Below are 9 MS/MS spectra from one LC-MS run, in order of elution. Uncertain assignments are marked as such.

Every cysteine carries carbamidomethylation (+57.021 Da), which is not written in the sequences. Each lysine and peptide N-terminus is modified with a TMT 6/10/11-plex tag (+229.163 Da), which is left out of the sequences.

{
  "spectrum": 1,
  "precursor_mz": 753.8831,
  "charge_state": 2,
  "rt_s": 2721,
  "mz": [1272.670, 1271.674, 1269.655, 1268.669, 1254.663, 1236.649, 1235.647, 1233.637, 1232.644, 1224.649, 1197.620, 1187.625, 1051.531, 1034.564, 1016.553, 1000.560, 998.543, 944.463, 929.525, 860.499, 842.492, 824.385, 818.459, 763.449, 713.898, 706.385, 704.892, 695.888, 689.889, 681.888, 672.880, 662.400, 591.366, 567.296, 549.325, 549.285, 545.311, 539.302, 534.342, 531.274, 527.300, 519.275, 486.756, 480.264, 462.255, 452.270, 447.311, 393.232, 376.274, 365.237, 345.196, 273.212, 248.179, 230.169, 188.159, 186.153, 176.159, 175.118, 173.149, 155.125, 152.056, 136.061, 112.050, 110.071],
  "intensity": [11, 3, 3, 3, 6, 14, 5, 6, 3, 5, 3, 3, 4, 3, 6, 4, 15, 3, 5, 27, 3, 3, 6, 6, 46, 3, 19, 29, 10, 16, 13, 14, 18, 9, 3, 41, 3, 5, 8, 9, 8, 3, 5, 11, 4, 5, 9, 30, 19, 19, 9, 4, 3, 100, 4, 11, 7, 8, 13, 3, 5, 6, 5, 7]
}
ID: YSS(ph)PTAGSAK
Match probability: 0.99
Backbone bonds with an ion: 9 of 9
Identified fragments:
230.169 → tag ion
365.237 → a1
376.274 → y1
393.232 → b1
447.311 → y2
452.270 → a2
462.255 → b2-H2O
480.264 → b2
534.342 → y3
549.285 → b3-H3PO4
591.366 → y4
662.400 → y5
704.892 → prec-H3PO4²⁺
763.449 → y6
842.492 → y7-H2O
860.499 → y7
929.525 → y8-H3PO4
1016.553 → y9-H3PO4

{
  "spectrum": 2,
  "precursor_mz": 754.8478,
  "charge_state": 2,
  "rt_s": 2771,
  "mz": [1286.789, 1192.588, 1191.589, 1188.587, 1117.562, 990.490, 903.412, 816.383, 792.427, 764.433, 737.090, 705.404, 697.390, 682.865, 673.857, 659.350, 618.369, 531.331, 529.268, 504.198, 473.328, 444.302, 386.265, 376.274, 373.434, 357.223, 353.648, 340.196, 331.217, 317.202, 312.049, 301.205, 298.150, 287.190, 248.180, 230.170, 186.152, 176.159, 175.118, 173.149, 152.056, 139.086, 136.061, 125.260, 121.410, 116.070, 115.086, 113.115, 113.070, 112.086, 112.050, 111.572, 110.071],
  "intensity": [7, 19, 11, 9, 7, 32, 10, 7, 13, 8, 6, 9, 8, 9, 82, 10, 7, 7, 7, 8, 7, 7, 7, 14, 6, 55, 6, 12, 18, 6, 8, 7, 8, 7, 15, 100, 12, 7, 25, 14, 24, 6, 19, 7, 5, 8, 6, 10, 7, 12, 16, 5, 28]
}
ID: TLSSSSM(ox)DLS(ph)R
Match probability: 0.98
Backbone bonds with an ion: 7 of 10
Identified fragments:
112.086 → immonium R-NH3
175.118 → y1
230.170 → tag ion
331.217 → b1
357.223 → y3-H3PO4
444.302 → b2
531.331 → b3
618.369 → b4
705.404 → b5
764.433 → a6
792.427 → b6
990.490 → b8-CH4SO

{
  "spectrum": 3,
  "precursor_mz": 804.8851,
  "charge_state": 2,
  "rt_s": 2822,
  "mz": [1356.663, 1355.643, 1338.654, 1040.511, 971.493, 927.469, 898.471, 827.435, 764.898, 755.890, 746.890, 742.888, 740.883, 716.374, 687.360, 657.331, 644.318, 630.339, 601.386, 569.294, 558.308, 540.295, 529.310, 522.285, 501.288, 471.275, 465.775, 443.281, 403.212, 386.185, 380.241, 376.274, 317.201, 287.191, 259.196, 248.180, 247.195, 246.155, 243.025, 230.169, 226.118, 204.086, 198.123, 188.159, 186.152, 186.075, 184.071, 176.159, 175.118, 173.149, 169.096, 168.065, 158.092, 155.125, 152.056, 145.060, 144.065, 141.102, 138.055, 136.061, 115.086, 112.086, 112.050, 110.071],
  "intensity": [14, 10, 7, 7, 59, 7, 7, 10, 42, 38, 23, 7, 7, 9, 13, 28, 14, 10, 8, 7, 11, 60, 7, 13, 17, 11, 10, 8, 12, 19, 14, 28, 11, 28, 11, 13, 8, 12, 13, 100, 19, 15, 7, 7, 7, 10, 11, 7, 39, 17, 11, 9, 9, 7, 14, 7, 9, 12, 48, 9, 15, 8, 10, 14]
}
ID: GPSS(ph)PPTTTAPMR
Match probability: 0.85
Backbone bonds with an ion: 5 of 12
Identified fragments:
112.086 → immonium R-NH3
158.092 → y1-NH3
175.118 → y1
230.169 → tag ion
259.196 → a1
287.191 → b1
386.185 → y3-NH3
403.212 → y3
443.281 → a3
471.275 → b3
540.295 → b4-H3PO4
569.294 → internal PPTTTA
755.890 → prec-H3PO4²⁺
971.493 → y9
1040.511 → y10-H3PO4

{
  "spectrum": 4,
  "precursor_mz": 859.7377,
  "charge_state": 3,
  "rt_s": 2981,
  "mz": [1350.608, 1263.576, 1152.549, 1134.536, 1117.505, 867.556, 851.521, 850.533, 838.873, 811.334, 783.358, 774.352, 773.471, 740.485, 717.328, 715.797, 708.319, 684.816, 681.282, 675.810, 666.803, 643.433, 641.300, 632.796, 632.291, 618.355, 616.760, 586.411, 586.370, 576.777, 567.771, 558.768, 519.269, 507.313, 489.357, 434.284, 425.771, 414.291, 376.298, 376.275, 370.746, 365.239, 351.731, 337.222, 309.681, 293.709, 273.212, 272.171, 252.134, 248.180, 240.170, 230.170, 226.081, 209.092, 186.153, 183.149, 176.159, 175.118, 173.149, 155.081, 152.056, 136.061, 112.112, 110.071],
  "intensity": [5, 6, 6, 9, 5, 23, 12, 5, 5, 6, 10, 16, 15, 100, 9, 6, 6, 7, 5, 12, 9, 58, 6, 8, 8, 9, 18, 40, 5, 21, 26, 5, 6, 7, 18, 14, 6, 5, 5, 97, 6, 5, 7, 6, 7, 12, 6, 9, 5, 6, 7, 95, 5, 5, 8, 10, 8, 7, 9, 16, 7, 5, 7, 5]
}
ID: YRS(ph)QSGEDESM(ox)NQPGPIK
Match probability: 0.85
Not ruled out: YRSQS(ph)GEDESM(ox)NQPGPIK, probability 0.10
The peaks do not settle the modification site.
Backbone bonds with an ion: 7 of 17
Identified fragments (first sequence):
155.081 → internal PG
230.170 → tag ion
252.134 → internal PGP
293.709 → y3²⁺
309.681 → b3-H3PO4²⁺
365.239 → a1
370.746 → y5²⁺
376.275 → y1
489.357 → y2
567.771 → b8-H3PO4²⁺
586.411 → y3
616.760 → b8²⁺
618.355 → b3-H3PO4
632.291 → b9-H3PO4²⁺
632.796 → b9-H3PO4²⁺ M+1
643.433 → y4
675.810 → b10-H3PO4²⁺
681.282 → b9²⁺
715.797 → b10-H2O²⁺
740.485 → y5
851.521 → y6-NH3
1134.536 → b8-H3PO4
1263.576 → b9-H3PO4
1350.608 → b10-H3PO4

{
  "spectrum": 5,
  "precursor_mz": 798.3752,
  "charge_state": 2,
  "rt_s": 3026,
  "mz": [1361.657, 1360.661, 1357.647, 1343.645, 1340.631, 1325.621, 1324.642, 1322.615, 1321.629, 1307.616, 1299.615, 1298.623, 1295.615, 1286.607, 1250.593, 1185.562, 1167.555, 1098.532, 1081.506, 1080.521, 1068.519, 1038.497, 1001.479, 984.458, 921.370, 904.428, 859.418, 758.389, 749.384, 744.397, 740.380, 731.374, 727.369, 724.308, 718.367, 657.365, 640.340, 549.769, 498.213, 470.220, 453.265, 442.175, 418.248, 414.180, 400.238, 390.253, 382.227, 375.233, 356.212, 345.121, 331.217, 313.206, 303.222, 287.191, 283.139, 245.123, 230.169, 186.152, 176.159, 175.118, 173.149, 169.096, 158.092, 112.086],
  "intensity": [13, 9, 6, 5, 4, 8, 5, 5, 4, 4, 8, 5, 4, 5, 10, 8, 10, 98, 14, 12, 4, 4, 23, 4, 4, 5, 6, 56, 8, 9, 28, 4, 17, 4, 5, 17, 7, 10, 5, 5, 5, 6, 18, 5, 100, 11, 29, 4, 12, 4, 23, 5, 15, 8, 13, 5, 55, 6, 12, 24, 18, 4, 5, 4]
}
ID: TS(ph)PPCSPANLSR
Match probability: 0.98
Backbone bonds with an ion: 8 of 11
Identified fragments:
112.086 → immonium R-NH3
158.092 → y1-NH3
169.096 → internal PA
175.118 → y1
230.169 → tag ion
245.123 → y2-NH3
283.139 → internal PAN
303.222 → a1
331.217 → b1
345.121 → internal PCS
375.233 → y3
400.238 → b2-H3PO4
442.175 → internal PPCS
470.220 → a2
498.213 → b2
549.769 → y10²⁺
640.340 → y6-NH3
657.365 → y6
727.369 → y7-NH3
744.397 → y7
749.384 → prec-H3PO4²⁺
904.428 → y8
921.370 → b6-H2O
984.458 → y9-NH3
1001.479 → y9
1080.521 → y10-H2O
1081.506 → y10-NH3
1098.532 → y10
1167.555 → y11-H3PO4

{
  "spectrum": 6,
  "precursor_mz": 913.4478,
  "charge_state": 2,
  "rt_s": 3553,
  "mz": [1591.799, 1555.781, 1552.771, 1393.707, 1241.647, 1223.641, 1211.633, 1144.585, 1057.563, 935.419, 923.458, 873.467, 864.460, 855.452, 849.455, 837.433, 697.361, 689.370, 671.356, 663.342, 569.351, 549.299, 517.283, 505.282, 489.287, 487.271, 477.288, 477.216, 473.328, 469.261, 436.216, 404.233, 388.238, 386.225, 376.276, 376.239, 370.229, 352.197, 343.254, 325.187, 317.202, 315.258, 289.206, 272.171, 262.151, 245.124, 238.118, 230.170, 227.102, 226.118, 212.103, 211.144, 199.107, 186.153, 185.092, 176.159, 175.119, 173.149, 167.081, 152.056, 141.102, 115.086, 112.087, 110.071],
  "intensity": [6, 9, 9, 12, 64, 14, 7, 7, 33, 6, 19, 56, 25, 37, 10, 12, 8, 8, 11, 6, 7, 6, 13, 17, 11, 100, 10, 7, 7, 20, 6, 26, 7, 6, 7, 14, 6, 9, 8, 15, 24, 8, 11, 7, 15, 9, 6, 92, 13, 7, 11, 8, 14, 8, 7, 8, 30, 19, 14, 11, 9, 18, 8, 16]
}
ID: SST(ph)PSPSPLNLSSSR
Match probability: 0.45
Not ruled out: SSTPS(ph)PSPLNLSSSR, probability 0.35; SSTPSPS(ph)PLNLSSSR, probability 0.15
The peaks do not settle the modification site.
Identified fragments (first sequence):
112.087 → immonium R-NH3
167.081 → internal PS-H2O
175.119 → y1
185.092 → internal PS
211.144 → internal PL
230.170 → tag ion
245.124 → y2-NH3
262.151 → y2
289.206 → a1
317.202 → b1
325.187 → internal PLN
376.239 → a2
386.225 → b2-H2O
404.233 → b2
436.216 → y4
487.271 → b3-H3PO4
549.299 → y5
663.342 → y6
671.356 → b5-H3PO4
864.460 → prec-H3PO4²⁺
1057.563 → y10
1144.585 → y11
1223.641 → y12-H2O
1241.647 → y12

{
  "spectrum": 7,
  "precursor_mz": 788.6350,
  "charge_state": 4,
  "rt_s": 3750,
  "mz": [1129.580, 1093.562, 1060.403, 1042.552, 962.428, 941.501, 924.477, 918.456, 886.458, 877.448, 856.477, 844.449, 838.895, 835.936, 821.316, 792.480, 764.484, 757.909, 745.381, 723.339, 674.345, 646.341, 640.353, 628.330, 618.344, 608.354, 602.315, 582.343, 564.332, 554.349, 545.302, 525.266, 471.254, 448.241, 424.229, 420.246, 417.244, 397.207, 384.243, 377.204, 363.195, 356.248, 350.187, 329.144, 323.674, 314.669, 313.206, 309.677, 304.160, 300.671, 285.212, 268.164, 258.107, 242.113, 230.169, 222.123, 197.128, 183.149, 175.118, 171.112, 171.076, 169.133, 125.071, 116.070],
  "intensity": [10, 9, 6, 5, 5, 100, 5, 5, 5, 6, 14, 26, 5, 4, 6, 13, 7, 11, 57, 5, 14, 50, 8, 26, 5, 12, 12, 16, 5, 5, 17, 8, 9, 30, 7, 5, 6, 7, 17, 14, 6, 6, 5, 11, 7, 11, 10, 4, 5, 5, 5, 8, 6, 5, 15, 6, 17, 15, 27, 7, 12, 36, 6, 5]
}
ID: M(ox)APTPIPTRS(ph)PSDSSTASTPVAEQIER
Match probability: 0.80
Not ruled out: M(ox)APTPIPT(ph)RSPSDSSTASTPVAEQIER, probability 0.15
The peaks do not settle the modification site.
Identified fragments (first sequence):
169.133 → internal PV-CO
171.112 → internal VA
175.118 → y1
197.128 → internal PV
230.169 → tag ion
258.107 → internal EQ
268.164 → internal PVA
304.160 → y2
329.144 → internal AEQ
377.204 → b1
384.243 → b2-CH4SO
397.207 → internal PVAE
417.244 → y3
420.246 → a2
448.241 → b2
471.254 → y8²⁺
525.266 → internal PVAEQ
582.343 → b4-CH4SO
618.344 → a4
628.330 → b4-H2O
640.353 → b10-H3PO4²⁺
646.341 → b4
674.345 → y5
745.381 → y6
792.480 → b6-CH4SO
838.895 → b13²⁺
844.449 → y7
856.477 → b6
924.477 → y8-NH3
941.501 → y8
1042.552 → y9
1129.580 → y10

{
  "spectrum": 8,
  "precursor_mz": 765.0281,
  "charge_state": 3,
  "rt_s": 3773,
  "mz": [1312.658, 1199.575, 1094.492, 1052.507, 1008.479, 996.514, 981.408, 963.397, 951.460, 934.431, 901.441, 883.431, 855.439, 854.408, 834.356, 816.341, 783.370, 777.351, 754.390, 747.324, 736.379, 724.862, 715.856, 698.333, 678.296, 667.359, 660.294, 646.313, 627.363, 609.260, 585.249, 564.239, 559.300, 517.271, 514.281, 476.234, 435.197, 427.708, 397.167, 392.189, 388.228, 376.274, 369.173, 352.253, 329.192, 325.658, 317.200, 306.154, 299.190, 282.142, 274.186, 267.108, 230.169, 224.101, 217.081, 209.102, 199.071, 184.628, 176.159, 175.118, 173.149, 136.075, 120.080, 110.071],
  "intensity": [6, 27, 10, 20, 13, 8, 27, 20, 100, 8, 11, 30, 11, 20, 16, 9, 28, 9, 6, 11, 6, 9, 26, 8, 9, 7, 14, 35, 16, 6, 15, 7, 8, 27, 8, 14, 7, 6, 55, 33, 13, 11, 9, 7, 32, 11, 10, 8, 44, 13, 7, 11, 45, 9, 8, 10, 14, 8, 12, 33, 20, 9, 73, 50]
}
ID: S(ph)PPSSSEIFTPAHEENVR
Match probability: 0.99
Backbone bonds with an ion: 13 of 17
Identified fragments:
110.071 → immonium H
120.080 → immonium F
175.118 → y1
199.071 → internal SE-H2O
209.102 → internal AH
217.081 → internal SE
230.169 → tag ion
267.108 → internal HE
274.186 → y2
282.142 → internal PPS
306.154 → internal PAH
369.173 → a1
388.228 → y3
392.189 → y6²⁺
397.167 → b1
427.708 → y7²⁺
435.197 → internal PAHE
476.234 → y8²⁺
517.271 → y4
564.239 → internal PAHEE
585.249 → internal PPSSSE
646.313 → y5
660.294 → b4-H2O
667.359 → b5-H3PO4
678.296 → b4
747.324 → b5-H2O
754.390 → b6-H3PO4
783.370 → y6
834.356 → b6-H2O
854.408 → y7
883.431 → b7-H3PO4
934.431 → y8-NH3
951.460 → y8
963.397 → b7-H2O
981.408 → b7
996.514 → b8-H3PO4
1052.507 → y9
1094.492 → b8
1199.575 → y10
1312.658 → y11

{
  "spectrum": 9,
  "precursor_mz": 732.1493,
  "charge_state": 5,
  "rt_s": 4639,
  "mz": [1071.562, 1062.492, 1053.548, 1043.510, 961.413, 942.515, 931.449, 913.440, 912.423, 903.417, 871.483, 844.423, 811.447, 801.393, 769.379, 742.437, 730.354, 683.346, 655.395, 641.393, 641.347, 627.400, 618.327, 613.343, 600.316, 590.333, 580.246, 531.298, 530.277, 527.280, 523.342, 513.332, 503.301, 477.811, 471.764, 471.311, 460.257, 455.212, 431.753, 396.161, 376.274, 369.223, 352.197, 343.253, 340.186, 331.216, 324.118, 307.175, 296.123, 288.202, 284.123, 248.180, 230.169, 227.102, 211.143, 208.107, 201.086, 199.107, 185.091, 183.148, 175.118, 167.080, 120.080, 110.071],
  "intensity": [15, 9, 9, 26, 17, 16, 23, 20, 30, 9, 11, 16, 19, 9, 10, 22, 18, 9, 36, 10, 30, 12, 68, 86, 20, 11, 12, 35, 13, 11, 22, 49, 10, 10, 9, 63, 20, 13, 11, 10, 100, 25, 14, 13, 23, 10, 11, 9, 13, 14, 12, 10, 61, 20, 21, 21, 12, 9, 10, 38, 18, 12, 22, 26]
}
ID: TEASPESMLS(ph)PSHGSNPIEDPLEAETQHK
Match probability: 0.80
Not ruled out: TEASPESMLSPS(ph)HGSNPIEDPLEAETQHK, probability 0.10; TEASPESMLSPSHGS(ph)NPIEDPLEAETQHK, probability 0.05
The peaks do not settle the modification site.
Identified fragments (first sequence):
110.071 → immonium H
167.080 → internal SP-H2O
183.148 → internal PI-CO
185.091 → internal SP
199.107 → internal PE-CO
201.086 → internal EA
211.143 → internal PI
227.102 → internal PE
230.169 → tag ion
331.216 → b1
340.186 → internal PIE
376.274 → y1
396.161 → internal HGSN
455.212 → internal PIED
460.257 → b2
471.764 → y6²⁺
503.301 → a3
513.332 → y2
527.280 → y7-H2O²⁺
531.298 → b3
580.246 → internal PSHGSN
590.333 → a4
600.316 → b4-H2O
618.327 → b4
641.347 → y9²⁺
641.393 → y3
742.437 → y4
844.423 → b6
871.483 → y5
912.423 → b16-H3PO4²⁺
913.440 → b7-H2O
931.449 → b7
942.515 → y6
961.413 → b16²⁺
1053.548 → y7-H2O
1062.492 → b8
1071.562 → y7

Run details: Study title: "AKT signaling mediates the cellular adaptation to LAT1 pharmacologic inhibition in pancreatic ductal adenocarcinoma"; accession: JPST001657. The sample was taken from Homo sapiens. Proteins were digested with trypsin. Data were collected on Q Exactive.